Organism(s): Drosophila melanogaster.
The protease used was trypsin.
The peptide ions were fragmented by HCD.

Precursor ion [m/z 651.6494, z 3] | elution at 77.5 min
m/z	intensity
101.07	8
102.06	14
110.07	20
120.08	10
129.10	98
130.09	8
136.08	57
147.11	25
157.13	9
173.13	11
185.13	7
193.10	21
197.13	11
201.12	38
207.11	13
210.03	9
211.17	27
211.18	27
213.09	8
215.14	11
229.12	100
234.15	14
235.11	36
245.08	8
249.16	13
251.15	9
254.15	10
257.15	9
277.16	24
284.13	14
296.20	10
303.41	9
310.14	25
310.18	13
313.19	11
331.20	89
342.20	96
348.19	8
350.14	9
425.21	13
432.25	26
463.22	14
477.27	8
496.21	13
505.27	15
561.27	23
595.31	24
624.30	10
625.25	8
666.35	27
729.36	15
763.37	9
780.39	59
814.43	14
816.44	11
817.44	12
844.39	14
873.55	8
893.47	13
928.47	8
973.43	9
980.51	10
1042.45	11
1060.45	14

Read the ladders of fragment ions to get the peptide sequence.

Given a precursor m/z of 651.6494 and a charge of 3+, the neutral mass equals 1951.926 Da.

y series, C-terminal end first, starting from the mass of water plus a proton (19.018):
y1 147.11: +128.09 = K
y2 234.15: +87.04 = S
y3 331.20: +97.05 = P
y4 432.25: +101.05 = T
y5 595.31: +163.06 = Y
y6 666.35: +71.04 = A
y7 780.39: +114.04 = N
y8 893.47: +113.08 = L/I
y9 980.51: +87.04 = S
Last y ion to whole peptide (MH+): 972.42 = a stretch that the mass alone does not identify

The b ladder begins at 1.007 (a proton) and is read from the N-terminus:
b 561.27: +560.26 = a stretch that the mass alone does not identify
b 729.36: +168.09 = possibly A + P
b 844.39: +115.03 = D
b 973.43: +129.04 = E
b 1060.45: +87.02 = S

These steps get as far as [560.26][168.09]DESLNAYTPSK, leaving the gaps open. Leu and Ile weigh the same, so both are written L.

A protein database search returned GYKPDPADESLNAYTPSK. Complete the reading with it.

- GYKPD: calculated 560.259, observed 560.26
- PA: calculated 168.090, observed 168.09
Whole peptide: calculated 1951.916 Da, measured 1951.926.

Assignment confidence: almost certain, 99%
Peak annotations:
y1+	147.11
y2+	234.15
y3+	331.20
y4+	432.25
y5+	595.31
y6+	666.35
y7+	780.39
y8+	893.47
y9+	980.51
b5+	561.27
b7+	729.36
b8+	844.39
b9+	973.43
b10+	1060.45
y1-H2O+	129.10
y1-NH3+	130.09
y3-H2O+	313.19
y7-NH3+	763.37
b10-H2O+	1042.45
a2+	193.10
DPA internal	284.13
PDP internal	310.14
PDPAD internal	496.21
PDPADE internal	625.25
Imm-E	102.06
Imm-Y	136.08